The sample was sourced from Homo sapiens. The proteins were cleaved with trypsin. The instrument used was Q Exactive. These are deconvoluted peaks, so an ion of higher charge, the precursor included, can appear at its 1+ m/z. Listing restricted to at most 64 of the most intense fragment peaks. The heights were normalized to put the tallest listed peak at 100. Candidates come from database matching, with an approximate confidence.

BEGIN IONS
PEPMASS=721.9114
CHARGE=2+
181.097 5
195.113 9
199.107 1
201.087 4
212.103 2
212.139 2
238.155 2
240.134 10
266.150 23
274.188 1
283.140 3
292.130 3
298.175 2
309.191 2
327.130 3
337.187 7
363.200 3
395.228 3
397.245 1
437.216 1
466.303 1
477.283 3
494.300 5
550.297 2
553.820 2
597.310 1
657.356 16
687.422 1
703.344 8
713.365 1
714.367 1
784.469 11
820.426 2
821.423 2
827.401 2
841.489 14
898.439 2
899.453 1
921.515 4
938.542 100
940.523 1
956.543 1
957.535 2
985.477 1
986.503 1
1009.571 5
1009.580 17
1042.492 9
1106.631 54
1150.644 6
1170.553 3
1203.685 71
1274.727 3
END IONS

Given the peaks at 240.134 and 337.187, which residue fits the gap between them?
The match is proline (P): gap 97.053, residue mass 97.053.

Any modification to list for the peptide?
Nope.

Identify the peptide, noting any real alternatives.
PAAPPAPGPGQLTLR
ID confidence: 99%
Alternatives: none

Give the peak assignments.
687.422: y6
784.469: y7
841.489: y8
938.542: y9
1009.580: y10
1106.631: y11
553.820: y11++
1203.685: y12
1274.727: y13
240.134: b3
337.187: b4
921.515: y9-NH3
212.139: a3
309.191: a4
195.113: int PP
212.103: int GPG
266.150: int APP
283.140: int PGQ
363.200: int PPAP
437.216: int PGPGQ
550.297: int PGPGQL

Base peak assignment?
m/z 938.542 is identified as y9, representing the last 9 residues (PGPGQLTLR), charge 1+.